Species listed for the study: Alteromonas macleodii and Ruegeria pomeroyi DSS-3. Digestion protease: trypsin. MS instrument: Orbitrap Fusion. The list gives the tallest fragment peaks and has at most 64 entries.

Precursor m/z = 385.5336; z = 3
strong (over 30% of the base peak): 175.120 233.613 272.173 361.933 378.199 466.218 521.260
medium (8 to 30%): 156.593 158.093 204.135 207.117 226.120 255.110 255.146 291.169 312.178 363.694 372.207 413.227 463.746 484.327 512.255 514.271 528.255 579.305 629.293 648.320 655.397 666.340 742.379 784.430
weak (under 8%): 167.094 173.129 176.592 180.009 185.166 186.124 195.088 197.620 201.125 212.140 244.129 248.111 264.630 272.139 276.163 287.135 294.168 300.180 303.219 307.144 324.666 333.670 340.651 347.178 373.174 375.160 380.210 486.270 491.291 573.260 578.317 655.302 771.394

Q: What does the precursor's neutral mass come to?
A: First m/z − 1.00728, then × 3: 1153.579 Da.

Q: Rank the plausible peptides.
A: LDRLEDTHR
Confidence: 99%

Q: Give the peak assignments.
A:
mz,ion
156.593,y2++
158.093,y1-NH3
175.120,y1
201.125,a2
207.117,y3++
264.630,y4++
312.178,y2
413.227,y3
463.746,y7++
512.255,y8-H2O++
521.260,y8++
528.255,y4
742.379,b6
Probably mixed in: RHGDLSISSGK (3+), giving y2 204.135, y3 291.169, b2 294.168, y4 378.199, b4 466.218, y6 578.317, b5 579.305